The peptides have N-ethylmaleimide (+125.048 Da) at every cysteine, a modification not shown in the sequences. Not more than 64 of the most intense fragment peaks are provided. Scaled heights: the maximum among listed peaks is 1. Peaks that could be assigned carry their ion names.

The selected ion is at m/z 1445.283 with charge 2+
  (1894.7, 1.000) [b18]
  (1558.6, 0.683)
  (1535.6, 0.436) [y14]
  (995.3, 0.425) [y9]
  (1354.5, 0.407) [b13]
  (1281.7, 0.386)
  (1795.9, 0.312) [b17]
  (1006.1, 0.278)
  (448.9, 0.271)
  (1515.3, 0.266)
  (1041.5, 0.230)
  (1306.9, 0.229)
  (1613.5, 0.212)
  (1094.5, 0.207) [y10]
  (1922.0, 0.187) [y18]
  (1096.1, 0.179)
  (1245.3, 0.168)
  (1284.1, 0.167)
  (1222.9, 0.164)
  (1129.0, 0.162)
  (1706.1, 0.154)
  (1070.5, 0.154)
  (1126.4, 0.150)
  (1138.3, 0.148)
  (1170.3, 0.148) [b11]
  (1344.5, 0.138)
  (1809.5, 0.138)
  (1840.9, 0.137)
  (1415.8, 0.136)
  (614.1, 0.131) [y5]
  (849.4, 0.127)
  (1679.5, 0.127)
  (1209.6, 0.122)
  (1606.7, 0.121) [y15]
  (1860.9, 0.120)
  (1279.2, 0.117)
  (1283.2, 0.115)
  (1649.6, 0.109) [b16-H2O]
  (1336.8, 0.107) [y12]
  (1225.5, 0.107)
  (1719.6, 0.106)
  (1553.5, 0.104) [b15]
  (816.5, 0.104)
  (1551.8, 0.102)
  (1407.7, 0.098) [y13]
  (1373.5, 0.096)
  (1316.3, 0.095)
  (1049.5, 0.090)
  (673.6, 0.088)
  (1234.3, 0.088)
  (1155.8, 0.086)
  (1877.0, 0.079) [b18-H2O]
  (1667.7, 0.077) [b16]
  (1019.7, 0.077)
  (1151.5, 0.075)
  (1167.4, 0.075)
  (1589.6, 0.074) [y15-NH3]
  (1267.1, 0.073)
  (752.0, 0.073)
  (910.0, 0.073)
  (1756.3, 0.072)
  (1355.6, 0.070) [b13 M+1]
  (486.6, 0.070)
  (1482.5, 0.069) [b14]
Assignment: NNILVQASQAMLAQANQVPQGVLQLLQ
Confidence: good
Next best: none in contention
Mods: none
Chemical formula: C125H213N37O39S
Matched intensity: 38%
Bond coverage: 10 of 26
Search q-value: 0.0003
Precursor neutral mass: 2888.551 Da
Residues whose order the peaks leave open: N1-Q9, A10-M11, P19-V22, L23-Q27

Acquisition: Protein cleavage by trypsin. The spectra come from Orbitrap Fusion Lumos, and fragmentation was by CID. Fragment tolerance: 0.5 m/z.